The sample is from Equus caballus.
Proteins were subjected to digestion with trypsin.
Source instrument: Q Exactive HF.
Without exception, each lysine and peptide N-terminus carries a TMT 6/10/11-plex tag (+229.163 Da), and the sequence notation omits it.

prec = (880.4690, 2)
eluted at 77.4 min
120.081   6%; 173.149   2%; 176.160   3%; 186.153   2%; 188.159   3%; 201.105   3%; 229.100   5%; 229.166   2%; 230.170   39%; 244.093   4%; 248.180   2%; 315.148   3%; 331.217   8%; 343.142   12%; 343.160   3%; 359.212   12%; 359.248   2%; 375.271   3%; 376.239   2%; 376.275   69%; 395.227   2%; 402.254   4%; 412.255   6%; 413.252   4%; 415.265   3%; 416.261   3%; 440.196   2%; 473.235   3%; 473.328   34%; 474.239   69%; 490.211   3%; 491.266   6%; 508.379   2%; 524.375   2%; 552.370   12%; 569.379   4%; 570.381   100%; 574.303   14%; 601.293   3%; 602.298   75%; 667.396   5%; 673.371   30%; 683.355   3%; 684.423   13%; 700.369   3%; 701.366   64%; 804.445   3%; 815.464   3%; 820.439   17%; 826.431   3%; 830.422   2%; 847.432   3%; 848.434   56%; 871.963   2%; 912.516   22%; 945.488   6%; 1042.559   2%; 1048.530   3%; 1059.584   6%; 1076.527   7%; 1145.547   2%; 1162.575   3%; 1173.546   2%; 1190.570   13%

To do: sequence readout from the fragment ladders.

The precursor appears at m/z 880.4690 with charge 2+; its neutral mass is 1758.923 Da.

y series, C-terminal end first, starting from the mass of water plus a proton (19.018):
y1 376.275: +357.257 = K(+229.16)
y2 473.328: +97.053 = P
y3 570.381: +97.053 = P
y4 684.423: +114.042 = N
y5 815.464: +131.041 = M
y6 912.516: +97.052 = P
y7 1059.584: +147.068 = F
Remaining mass between the last y ion and MH+: 700.35 = an unresolved gap

With a proton (1.007) as the starting point, the b ladder from the N-terminus reads:
b1 359.212: +358.205 = E with the terminal +229.16
b2 474.239: +115.027 = D
b3 602.298: +128.059 = Q
b4 701.366: +99.068 = V
b5 848.434: +147.068 = F
b6 945.488: +97.054 = P
b7 1076.527: +131.039 = M
b8 1190.570: +114.043 = N
Difference between MH+ less water and the last b ion: 551.35 = an unresolved gap

Peptide matched to the spectrum: EDQVFPMNPPK, computed mass 1758.938 Da.

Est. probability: 0.99
Annotated peaks: F immonium (120.081), internal PM-CO (201.105), internal PM (229.100), whole tag (230.170), internal DQ (244.093), a1 (331.217), internal PMN (343.142), internal DQV (343.160), b1 (359.212), y1-NH3 (359.248), y1 (376.275), internal PMNP (440.196), y2 (473.328), b2 (474.239), internal FPMN (490.211), y3-H2O (552.370), y3 (570.381), a3 (574.303), b3 (602.298), y4-NH3 (667.396), a4 (673.371), b4-H2O (683.355), y4 (684.423), b4 (701.366), y5 (815.464), a5 (820.439), b5-H2O (830.422), b5 (848.434), prec-NH3^2 (871.963), y6 (912.516), b6 (945.488), y7-NH3 (1042.559), a7 (1048.530), y7 (1059.584), b7 (1076.527), a8 (1162.575), b8-NH3 (1173.546), b8 (1190.570)